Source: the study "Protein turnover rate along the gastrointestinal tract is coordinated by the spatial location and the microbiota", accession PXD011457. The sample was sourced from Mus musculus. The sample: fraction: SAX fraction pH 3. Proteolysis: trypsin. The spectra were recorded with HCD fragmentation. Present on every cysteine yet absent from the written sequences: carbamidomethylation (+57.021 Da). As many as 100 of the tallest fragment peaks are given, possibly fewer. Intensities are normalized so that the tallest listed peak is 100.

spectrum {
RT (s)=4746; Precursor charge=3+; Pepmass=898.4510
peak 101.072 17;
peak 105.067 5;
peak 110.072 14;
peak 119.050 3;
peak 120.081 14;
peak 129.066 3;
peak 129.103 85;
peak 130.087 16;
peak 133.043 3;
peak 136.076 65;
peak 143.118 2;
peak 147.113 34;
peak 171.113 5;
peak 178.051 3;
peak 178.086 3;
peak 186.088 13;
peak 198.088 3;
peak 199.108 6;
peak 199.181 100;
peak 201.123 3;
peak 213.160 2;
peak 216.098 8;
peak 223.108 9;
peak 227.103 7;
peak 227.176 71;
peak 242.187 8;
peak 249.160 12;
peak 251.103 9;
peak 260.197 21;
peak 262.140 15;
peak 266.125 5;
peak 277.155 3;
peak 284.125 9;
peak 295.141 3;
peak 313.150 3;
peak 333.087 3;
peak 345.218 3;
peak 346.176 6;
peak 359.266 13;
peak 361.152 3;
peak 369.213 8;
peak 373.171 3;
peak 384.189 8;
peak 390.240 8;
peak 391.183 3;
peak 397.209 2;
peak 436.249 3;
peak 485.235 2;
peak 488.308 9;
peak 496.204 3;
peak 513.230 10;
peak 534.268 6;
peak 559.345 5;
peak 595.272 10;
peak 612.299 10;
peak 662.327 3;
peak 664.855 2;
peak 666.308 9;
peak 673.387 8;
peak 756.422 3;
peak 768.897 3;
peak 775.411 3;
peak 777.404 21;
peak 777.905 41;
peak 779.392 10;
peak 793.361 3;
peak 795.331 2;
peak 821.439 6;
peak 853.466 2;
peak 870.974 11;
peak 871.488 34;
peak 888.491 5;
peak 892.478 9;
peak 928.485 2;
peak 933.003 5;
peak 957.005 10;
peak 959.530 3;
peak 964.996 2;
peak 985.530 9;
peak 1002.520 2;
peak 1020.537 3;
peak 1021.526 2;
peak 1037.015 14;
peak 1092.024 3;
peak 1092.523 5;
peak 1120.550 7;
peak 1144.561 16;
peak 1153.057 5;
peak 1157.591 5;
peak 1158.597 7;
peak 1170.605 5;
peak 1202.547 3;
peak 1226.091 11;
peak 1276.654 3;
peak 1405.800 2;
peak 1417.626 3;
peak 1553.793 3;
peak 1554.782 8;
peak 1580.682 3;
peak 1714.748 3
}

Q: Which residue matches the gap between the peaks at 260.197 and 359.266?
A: With a residue mass of 99.068, valine (V) matches the gap of 99.069.

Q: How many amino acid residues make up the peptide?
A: Number of residues: 24.

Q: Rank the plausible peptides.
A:
  ILYSQCGDVM(+15.99)RALGQNPTNAEVLK (confident)

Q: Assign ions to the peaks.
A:
101.07	imm. Q
129.10	y1-H2O
130.09	y1-NH3
133.04	imm. C(cam)
136.08	imm. Y
143.12	int. LG-CO
147.11	y1
171.11	int. LG
186.09	int. GQ
198.09	int. SQ-H2O
199.11	int. PT
199.18	a2
213.16	int. VL
216.10	int. SQ
223.11	int. YS-CO
227.18	b2
242.19	y2-H2O
249.16	int. LY-CO
251.10	int. YS
260.20	y2
277.16	int. LY
295.14	int. NPT-H2O
313.15	int. NPT
333.09	int. CGD
359.27	y3
384.19	int. PTNA
390.24	b3
436.25	y8++
488.31	y4
513.23	int. PTNAE
559.35	y5
612.30	int. PTNAEV
673.39	y6
756.42	y7-H2O
871.49	y8
933.00	y18-CH4SO++
965.00	y18++
985.53	y9
1170.61	y11